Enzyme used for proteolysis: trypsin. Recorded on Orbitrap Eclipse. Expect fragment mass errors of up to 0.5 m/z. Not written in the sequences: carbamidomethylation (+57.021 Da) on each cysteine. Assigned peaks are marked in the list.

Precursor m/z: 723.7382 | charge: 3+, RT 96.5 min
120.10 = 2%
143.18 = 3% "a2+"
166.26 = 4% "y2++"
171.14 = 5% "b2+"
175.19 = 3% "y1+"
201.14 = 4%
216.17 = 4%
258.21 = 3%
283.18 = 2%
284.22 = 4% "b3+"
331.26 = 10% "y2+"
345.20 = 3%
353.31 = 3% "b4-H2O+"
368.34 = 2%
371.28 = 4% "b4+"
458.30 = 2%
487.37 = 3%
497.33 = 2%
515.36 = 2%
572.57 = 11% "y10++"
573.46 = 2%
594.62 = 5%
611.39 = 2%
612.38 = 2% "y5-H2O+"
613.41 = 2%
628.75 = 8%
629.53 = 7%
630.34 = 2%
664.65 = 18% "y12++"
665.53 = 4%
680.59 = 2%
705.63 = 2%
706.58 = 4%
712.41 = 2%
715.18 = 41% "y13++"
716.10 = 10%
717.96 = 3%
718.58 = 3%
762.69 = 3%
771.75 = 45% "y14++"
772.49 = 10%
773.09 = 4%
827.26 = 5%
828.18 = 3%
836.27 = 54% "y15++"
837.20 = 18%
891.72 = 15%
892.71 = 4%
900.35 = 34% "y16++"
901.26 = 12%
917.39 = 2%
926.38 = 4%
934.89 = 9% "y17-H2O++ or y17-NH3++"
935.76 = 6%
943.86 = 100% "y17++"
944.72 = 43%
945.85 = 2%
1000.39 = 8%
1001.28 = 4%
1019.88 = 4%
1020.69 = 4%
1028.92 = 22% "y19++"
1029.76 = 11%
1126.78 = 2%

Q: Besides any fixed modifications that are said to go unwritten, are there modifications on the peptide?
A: Modifications to report: none.

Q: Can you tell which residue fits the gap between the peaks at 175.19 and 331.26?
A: Difference 156.07, in line with arginine (R) (residue mass 156.10).

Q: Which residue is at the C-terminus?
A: Arginine, R.

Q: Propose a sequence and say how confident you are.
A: LGISQELTALGSQLQALDRR [almost certain, 99%]

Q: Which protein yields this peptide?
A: Uncharacterized protein (TGME49_258090, S8GBZ2), residues 37 to 56.

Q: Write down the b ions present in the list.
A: b2, b3 and b4.

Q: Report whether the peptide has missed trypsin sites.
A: Missed sites: 1, after R19.

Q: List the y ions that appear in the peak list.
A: y1, y2, y10, y12, y13, y14, y15, y16, y17 and y19.